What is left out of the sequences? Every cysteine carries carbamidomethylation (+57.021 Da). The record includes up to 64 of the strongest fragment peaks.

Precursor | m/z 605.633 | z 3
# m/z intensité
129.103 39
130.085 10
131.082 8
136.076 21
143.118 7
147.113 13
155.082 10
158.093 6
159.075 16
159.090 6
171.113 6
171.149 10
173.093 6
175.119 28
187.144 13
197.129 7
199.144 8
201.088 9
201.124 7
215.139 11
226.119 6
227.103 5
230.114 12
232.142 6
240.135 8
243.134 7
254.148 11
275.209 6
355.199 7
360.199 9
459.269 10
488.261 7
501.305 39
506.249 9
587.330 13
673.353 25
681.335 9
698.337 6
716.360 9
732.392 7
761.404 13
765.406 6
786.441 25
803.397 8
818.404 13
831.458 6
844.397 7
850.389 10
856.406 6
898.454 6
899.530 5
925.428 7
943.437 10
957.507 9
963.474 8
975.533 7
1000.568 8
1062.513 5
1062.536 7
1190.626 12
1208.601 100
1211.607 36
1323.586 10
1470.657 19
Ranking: {"ASM(+15.99)GYVGSATIEELKDK": "90%"}
Matched intensity: 18%
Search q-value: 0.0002
Stretches of unproven order: A1-S2, M3-V6, G7-A9, T10-I11, E12-D16
What each peak is: y1 +K (147.113), y6 (761.404), y8 +TI (975.533), y11 +GSA (1190.626), b2 +AS (159.075), y1-H2O (129.103), y1-NH3 (130.085), a2 (131.082), imm. Y (136.076)

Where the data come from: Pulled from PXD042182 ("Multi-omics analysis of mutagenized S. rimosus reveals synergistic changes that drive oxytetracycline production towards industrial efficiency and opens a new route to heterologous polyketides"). organism=Streptomyces rimosus subsp. rimosus. Conditions of this sample: material: cells. The protease here was trypsin. Spectra were acquired on Q Exactive HF. Fragment m/z values are singly charged equivalents where a charge could be assigned, and as recorded otherwise.